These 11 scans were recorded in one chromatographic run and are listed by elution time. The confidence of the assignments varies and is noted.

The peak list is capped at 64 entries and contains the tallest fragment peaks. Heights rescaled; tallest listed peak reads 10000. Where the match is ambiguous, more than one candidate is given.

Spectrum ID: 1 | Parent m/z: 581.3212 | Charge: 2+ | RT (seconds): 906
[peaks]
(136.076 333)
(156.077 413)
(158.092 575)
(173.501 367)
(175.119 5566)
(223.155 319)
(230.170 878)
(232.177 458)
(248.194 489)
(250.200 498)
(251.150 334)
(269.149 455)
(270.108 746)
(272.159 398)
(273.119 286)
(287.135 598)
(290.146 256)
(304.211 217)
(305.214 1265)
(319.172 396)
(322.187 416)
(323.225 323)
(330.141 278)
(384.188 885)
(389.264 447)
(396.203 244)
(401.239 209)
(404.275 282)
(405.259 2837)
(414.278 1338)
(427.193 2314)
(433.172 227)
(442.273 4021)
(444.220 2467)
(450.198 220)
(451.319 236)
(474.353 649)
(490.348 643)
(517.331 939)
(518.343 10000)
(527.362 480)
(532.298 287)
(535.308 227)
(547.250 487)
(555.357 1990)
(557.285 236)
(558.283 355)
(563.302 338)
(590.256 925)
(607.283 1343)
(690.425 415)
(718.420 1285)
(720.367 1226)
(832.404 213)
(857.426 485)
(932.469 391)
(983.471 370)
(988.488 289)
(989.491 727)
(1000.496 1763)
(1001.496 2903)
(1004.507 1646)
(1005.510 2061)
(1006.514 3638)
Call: [TMTpro]-HIYPGDR
P(correct): 80%
Competing matches: something unlisted - 20%
Fragment matches:
- y1, 175.119
- b1, 442.273
- y4, 444.220
- y4-NH3, 427.193
- b2, 555.357
- y5, 607.283
- a1, 414.278
- b3, 718.420
- whole tag, 305.214
- y6, 720.367
- y5-NH3, 590.256
- internal PGD, 270.108
- y1-NH3, 158.092
- a2, 527.362
- a3, 690.425
- imm. Y, 136.076
- y2-NH3, 273.119
- y3-NH3, 330.141
- y2, 290.146
- internal YPGD, 433.172

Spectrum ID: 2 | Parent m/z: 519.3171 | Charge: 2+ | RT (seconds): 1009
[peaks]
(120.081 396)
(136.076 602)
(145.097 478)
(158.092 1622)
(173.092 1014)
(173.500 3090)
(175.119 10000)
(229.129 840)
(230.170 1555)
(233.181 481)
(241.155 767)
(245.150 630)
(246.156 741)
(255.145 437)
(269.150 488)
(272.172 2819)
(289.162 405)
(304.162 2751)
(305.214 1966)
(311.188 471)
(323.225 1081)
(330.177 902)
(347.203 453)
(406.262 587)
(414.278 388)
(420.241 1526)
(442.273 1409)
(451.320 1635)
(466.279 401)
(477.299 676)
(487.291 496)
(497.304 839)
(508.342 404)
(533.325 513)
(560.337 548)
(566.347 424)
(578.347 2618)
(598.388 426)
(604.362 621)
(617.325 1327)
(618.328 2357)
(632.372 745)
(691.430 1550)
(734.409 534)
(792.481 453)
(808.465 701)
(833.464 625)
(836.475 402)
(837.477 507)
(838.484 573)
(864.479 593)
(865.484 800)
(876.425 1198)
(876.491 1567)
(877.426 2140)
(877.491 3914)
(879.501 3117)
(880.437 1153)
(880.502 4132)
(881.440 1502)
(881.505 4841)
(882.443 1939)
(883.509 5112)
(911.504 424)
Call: [TMTpro]-TATITAR
P(correct): 80%
Competing matches: something unlisted - 20%
Fragment matches:
- y1, 175.119
- b3, 578.347
- whole tag, 305.214
- y1-NH3, 158.092
- b4, 691.430
- y4-H2O, 442.273
- y3-NH3, 330.177
- y2-NH3, 229.129
- y6, 632.372
- y2, 246.156
- b2, 477.299
- b1, 406.262
- b3-H2O, 560.337
- y3, 347.203
- b5, 792.481

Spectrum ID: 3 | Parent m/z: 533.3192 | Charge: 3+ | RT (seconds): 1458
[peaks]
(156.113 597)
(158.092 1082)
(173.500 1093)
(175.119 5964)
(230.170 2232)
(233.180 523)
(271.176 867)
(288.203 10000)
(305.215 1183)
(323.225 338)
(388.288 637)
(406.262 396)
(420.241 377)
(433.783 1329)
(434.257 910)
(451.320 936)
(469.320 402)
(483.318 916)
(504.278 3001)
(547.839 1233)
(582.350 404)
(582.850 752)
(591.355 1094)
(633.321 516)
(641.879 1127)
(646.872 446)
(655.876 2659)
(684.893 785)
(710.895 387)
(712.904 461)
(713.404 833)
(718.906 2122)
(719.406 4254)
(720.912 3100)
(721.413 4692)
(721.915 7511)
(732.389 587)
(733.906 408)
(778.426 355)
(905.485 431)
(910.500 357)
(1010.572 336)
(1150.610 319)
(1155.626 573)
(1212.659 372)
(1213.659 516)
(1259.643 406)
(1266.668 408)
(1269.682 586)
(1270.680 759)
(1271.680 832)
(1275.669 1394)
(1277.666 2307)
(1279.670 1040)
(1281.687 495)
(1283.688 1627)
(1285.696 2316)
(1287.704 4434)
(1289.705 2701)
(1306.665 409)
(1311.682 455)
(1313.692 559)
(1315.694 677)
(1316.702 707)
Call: [TMTpro]-EK[TMTpro]VESELR
P(correct): 95%
Fragment matches:
- y2, 288.203
- y1, 175.119
- y4, 504.278
- b6++, 655.876
- b2++, 433.783
- b4++, 547.839
- whole tag, 305.215
- b5++, 591.355
- y1-NH3, 158.092
- b3++, 483.318
- b1, 434.257
- y2-NH3, 271.176
- y7++, 582.850
- y6, 732.389
- y5, 633.321
- b6-H2O++, 646.872
- b5-H2O++, 582.350
- a1, 406.262

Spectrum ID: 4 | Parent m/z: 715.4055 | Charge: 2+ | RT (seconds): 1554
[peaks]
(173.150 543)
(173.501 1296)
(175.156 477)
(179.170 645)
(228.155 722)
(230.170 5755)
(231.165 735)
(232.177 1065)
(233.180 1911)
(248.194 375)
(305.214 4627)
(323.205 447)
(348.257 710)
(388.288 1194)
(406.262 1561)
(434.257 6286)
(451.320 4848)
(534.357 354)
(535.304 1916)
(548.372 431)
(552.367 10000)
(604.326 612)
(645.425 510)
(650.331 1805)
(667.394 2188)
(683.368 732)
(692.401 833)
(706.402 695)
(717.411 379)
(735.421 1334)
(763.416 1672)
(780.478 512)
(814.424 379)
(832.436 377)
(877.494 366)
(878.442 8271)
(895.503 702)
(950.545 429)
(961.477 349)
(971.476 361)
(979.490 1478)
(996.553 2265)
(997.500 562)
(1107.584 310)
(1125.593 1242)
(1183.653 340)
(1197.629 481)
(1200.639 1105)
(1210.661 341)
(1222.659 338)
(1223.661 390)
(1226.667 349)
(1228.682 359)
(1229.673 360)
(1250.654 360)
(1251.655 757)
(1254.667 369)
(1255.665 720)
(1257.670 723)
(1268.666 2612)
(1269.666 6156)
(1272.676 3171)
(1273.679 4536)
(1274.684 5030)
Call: [TMTpro]-EESLDTK[TMTpro]
P(correct): 65%
Competing matches: something unlisted - 35%
Fragment matches:
- y2, 552.367
- b5, 878.442
- b1, 434.257
- y1, 451.320
- whole tag, 305.214
- y6, 996.553
- y3, 667.394
- a2, 535.304
- b3, 650.331
- b4, 763.416
- a1, 406.262
- b6, 979.490
- a4, 735.421
- parent-H2O++, 706.402
- y4, 780.478
- y2-H2O, 534.357
- b6-H2O, 961.477

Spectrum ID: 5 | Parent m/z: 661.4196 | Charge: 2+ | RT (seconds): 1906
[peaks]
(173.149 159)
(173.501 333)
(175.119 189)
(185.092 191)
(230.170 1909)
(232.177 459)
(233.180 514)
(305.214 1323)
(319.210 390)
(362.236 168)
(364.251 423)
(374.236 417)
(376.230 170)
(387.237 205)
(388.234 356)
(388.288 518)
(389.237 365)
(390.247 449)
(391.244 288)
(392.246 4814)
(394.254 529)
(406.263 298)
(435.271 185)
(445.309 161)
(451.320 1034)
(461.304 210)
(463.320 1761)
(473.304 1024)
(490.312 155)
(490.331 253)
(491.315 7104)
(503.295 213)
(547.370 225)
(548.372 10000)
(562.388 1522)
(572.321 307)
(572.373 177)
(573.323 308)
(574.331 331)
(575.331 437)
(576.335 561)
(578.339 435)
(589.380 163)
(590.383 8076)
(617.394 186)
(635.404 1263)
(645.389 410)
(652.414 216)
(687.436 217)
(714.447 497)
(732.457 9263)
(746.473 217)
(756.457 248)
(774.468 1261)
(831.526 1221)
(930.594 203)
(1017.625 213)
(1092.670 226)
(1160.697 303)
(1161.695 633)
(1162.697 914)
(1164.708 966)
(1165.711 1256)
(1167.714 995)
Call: [TMTpro]-TLAPSPK[TMTpro]
P(correct): 75%
Competing matches: something unlisted - 25%
Fragment matches:
- y2, 548.372
- y4, 732.457
- b3, 590.383
- a3, 562.388
- whole tag, 305.214
- y3, 635.404
- b5, 774.468
- y1, 451.320
- y4-H2O, 714.447
- b1, 406.263
- b5-H2O, 756.457
- a5, 746.473
- b4, 687.436
- parent-H2O++, 652.414
- internal PS, 185.092
- y3-H2O, 617.394
- b3-H2O, 572.373

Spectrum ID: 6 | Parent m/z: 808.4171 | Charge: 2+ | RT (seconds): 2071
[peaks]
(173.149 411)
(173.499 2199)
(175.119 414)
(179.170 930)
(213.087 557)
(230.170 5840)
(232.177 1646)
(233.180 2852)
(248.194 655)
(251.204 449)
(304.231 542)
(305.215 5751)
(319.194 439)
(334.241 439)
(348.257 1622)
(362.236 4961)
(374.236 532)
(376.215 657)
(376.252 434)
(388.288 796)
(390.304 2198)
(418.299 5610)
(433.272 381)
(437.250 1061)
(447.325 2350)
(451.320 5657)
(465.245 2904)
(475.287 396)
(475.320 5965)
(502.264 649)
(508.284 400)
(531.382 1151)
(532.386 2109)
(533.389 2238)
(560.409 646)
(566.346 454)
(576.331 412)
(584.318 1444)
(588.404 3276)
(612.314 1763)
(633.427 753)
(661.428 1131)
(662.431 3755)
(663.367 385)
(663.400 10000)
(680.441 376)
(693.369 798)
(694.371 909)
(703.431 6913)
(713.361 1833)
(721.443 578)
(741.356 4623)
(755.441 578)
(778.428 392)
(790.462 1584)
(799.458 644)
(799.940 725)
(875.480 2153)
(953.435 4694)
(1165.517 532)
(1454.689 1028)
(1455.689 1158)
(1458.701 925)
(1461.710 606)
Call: [TMTpro]-C[Carbamidomethyl]FEPDPDK[TMTpro]
P(correct): 99%
Fragment matches:
- y3, 663.400
- whole tag, 305.215
- y1, 451.320
- b5, 953.435
- b3, 741.356
- b1, 465.245
- y5, 875.480
- a3, 713.361
- b2, 612.314
- a2, 584.318
- a1, 437.250
- b7, 1165.517
- y2, 566.346
- y4, 778.428

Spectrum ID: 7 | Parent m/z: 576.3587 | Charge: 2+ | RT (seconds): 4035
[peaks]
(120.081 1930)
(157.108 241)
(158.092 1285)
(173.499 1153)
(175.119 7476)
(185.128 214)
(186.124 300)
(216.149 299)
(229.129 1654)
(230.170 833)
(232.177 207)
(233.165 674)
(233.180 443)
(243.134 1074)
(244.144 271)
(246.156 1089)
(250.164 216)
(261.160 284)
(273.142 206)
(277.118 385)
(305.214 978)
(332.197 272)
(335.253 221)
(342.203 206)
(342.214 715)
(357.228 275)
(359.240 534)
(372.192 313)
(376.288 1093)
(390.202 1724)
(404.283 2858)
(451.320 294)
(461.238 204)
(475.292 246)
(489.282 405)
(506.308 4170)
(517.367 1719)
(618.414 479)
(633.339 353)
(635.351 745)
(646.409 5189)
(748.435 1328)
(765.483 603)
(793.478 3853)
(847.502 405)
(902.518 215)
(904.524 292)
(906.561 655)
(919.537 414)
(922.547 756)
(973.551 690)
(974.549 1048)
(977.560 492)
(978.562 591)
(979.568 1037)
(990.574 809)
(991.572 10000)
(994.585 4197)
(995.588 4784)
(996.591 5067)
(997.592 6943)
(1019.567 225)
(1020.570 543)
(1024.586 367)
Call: [TMTpro]-VLEFLAR
P(correct): 55%
Competing matches: something unlisted - 45%
Fragment matches:
- y1, 175.119
- b3, 646.409
- y4, 506.308
- b4, 793.478
- b1, 404.283
- imm. F, 120.081
- internal LEF, 390.202
- b2, 517.367
- y2-NH3, 229.129
- y6, 748.435
- y1-NH3, 158.092
- a1, 376.288
- y2, 246.156
- internal LE, 243.134
- whole tag, 305.214
- y5, 635.351
- y3-NH3, 342.214
- internal FL-CO, 233.165
- b5, 906.561
- a4, 765.483
- y3, 359.240
- a3, 618.414
- y4-NH3, 489.282
- internal EF, 277.118
- internal LEF-H2O, 372.192
- internal FL, 261.160
- internal FLA, 332.197
- y1-H2O, 157.108
- internal LA, 185.128
- internal EFLA, 461.238

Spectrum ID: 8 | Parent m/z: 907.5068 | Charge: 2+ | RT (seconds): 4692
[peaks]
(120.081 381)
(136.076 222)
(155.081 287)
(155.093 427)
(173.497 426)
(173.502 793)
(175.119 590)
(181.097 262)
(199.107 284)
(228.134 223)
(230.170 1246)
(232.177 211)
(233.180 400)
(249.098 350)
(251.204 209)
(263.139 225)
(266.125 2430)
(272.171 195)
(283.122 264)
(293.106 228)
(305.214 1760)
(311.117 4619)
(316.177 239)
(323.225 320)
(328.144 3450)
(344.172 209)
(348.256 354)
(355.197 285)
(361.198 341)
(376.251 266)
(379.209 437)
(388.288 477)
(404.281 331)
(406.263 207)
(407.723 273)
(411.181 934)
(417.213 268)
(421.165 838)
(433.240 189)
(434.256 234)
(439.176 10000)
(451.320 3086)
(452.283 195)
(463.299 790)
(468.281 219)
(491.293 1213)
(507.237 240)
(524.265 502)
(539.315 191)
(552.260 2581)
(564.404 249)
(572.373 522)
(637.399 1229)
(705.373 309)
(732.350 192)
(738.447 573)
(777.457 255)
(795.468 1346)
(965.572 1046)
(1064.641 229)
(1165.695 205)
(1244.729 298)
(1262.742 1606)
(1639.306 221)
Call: [Acetyl]-MHQIPTVGLGTWK[TMTpro]
P(correct): 90%
Fragment matches:
- b3, 439.176
- b2, 311.117
- y1, 451.320
- b4, 552.260
- internal HQ, 266.125
- whole tag, 305.214
- y9, 1262.742
- y4, 795.468
- y2, 637.399
- y6, 965.572
- a3, 411.181
- b3-H2O, 421.165
- y3, 738.447
- a4, 524.265
- internal HQI, 379.209
- y9-H2O, 1244.729
- internal PTVG, 355.197
- internal PT, 199.107
- a2, 283.122
- internal PT-H2O, 181.097
- y4-H2O, 777.457
- y7, 1064.641
- b2-H2O, 293.106
- internal GLG, 228.134
- internal PTVGL, 468.281
- y8, 1165.695
- b6-H2O, 732.350

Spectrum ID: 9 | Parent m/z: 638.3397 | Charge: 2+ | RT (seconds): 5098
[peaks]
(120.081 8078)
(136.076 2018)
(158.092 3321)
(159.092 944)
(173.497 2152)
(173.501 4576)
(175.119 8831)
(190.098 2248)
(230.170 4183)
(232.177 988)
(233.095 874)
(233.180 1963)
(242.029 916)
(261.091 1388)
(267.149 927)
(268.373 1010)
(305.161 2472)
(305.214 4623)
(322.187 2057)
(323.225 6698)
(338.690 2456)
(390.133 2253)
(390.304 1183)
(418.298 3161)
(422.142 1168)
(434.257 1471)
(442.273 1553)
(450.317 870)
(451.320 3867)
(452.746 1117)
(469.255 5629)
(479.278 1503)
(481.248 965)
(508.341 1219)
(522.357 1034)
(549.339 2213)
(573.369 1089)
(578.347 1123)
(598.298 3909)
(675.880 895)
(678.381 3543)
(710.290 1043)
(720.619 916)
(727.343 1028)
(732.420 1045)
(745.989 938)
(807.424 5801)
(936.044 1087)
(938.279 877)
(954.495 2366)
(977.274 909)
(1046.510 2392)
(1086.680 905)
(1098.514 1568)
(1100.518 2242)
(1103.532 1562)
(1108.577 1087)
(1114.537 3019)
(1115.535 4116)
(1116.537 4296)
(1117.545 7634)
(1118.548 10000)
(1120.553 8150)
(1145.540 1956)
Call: [TMTpro]-LMEEFFR
P(correct): 85%
Competing matches: [TMTpro]-IMEEFFR - 15%
The I/L forms fit the peaks equally well.
Fragment matches, taking the likeliest candidate:
- y1, 175.119
- imm. F, 120.081
- b4, 807.424
- y3, 469.255
- whole tag, 305.214
- y4, 598.298
- b3, 678.381
- y1-NH3, 158.092
- b1, 418.298
- y2-NH3, 305.161
- b5, 954.495
- internal MEE, 390.133
- b2, 549.339
- y2, 322.187
- a1, 390.304
- y5, 727.343

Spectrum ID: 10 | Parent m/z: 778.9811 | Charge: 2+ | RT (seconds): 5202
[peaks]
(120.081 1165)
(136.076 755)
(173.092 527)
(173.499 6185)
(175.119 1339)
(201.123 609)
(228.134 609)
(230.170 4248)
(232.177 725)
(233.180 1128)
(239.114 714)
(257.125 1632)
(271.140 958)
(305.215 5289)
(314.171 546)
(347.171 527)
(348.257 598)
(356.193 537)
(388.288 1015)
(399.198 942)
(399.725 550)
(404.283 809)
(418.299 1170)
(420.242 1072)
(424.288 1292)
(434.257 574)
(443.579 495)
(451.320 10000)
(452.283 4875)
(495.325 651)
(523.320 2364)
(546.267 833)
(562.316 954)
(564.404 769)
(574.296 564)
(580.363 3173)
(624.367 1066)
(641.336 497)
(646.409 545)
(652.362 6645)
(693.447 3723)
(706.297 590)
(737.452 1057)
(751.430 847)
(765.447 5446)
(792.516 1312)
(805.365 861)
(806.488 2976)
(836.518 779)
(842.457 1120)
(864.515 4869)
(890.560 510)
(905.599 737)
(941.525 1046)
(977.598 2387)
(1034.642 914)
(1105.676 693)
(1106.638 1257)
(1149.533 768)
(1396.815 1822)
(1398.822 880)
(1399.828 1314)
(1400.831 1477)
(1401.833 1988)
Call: [TMTpro]-FAELVLEK[TMTpro]
P(correct): 90%
Fragment matches:
- y1, 451.320
- b3, 652.362
- b4, 765.447
- whole tag, 305.215
- b1, 452.283
- b5, 864.515
- y3, 693.447
- y2, 580.363
- b6, 977.598
- b2, 523.320
- y4, 792.516
- a1, 424.288
- b7, 1106.638
- imm. F, 120.081
- a3, 624.367
- a4, 737.452
- y6, 1034.642
- a5, 836.518
- y5, 905.599
- y7, 1105.676
- a2, 495.325
- internal AEL, 314.171

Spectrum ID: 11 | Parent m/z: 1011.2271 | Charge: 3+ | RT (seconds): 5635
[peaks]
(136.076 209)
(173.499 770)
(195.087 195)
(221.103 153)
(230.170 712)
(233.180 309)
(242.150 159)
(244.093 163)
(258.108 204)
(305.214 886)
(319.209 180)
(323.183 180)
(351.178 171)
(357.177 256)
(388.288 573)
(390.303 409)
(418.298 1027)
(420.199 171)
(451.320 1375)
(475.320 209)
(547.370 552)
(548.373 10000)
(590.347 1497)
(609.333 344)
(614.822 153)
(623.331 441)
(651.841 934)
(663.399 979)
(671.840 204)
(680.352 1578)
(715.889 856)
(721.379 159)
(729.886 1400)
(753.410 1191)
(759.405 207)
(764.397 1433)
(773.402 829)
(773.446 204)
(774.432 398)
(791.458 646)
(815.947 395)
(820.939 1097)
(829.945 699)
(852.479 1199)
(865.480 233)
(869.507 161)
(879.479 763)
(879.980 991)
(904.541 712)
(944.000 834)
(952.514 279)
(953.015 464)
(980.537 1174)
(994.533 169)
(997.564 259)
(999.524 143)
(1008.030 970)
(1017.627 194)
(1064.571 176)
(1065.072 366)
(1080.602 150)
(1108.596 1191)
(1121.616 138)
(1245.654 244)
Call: [TMTpro]-IGDYVQQHGGVSLVEQLLQDPK[TMTpro]
P(correct): 99%
Fragment matches:
- y2, 548.373
- b10++, 680.352
- b3, 590.347
- b12-H2O++, 764.397
- b11++, 729.886
- y1, 451.320
- b5, 852.479
- b4, 753.410
- b7, 1108.596
- b6, 980.537
- b13-H2O++, 820.939
- b1, 418.298
- b14++ 13C, 879.980
- y3, 663.399
- b16++, 1008.030
- b9++, 651.841
- whole tag, 305.214
- b15++, 944.000
- b12++, 773.402
- b14++, 879.479
- y5, 904.541
- b13++, 829.945
- y4, 791.458
- b8++, 623.331
- a1, 390.303
- y4-NH3, 774.432
- b17++ 13C, 1065.072
- internal VEQ, 357.177
- b8, 1245.654
- imm. Y, 136.076
- b2, 475.320
- y4-H2O, 773.446
- internal EQ, 258.108
- b10-NH3++, 671.840
- internal HG, 195.087
- y6, 1017.627
- b17++, 1064.571
- internal HGGV, 351.178
- internal QD, 244.093
- b11-NH3++, 721.379
- internal QL, 242.150
- b8-NH3++, 614.822
- a7, 1080.602
- b16-NH3++, 999.524

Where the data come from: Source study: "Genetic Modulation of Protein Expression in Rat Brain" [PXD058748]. Source organism: Rattus norvegicus. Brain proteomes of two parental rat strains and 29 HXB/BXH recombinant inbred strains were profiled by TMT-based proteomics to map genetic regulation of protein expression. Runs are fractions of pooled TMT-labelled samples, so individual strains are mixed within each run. Sample details: material: whole brain. Peptides were produced with trypsin as the protease. Data were collected with HCD fragmentation on Orbitrap Fusion.